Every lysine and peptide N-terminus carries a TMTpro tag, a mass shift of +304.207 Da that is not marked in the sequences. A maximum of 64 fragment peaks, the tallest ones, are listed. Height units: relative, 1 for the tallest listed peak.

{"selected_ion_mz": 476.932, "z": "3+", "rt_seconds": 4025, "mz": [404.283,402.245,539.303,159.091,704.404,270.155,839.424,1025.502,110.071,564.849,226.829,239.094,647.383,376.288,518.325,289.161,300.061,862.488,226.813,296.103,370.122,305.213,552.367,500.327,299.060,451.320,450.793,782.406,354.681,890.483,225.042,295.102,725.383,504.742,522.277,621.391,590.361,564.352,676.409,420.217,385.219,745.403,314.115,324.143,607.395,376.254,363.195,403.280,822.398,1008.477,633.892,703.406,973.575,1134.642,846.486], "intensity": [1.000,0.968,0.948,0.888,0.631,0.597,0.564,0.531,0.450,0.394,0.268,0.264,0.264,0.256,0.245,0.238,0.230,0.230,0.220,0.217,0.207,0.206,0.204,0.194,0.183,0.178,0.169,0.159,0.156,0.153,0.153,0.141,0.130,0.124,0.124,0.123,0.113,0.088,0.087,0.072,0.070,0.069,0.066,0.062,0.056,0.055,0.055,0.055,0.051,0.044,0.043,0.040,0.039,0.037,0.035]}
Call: VWGGWHLNR (near certain, 99%)
PTMs: only the fixed ones | Matched intensity: 70% | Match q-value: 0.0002
Fragment ions: 110.071: imm H, 159.091: imm W, 270.155: y4 2+, 289.161: y2, 305.213: cleaved tag, 324.143: internal WH, 354.681: y5-NH3 2+, 363.195: y5 2+, 376.288: a1, 385.219: y3-NH3, 402.245: y3, 404.283: b1, 420.217: y7 2+, 504.742: y8-NH3 2+, 522.277: y4-NH3, 539.303: y4, 590.361: b2, 647.383: b3, 676.409: a4, 704.404: b4, 725.383: y5, 782.406: y6, 822.398: y7-NH3, 839.424: y7, 862.488: a5, 890.483: b5, 1008.477: y8-NH3, 1025.502: y8

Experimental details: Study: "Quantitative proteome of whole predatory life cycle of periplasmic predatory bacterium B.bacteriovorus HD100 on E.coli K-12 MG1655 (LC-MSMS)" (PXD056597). This one is from Bdellovibrio bacteriovorus HD100. Cell pellets boiled in SDS/DTT, SP3 cleanup, trypsin digestion, TMTpro 18-plex labelling with pooled reference, high-pH reversed-phase prefractionation into 9 pools, nano-LC C18 DDA on Orbitrap with HCD. Experimental condition: strain: HD100 and K-12 MG1655; material: cell pellet; genotype: wild type; medium: Ca/HEPES buffer. Protease: trypsin. What were the spectra measured on? Orbitrap Fusion Lumos.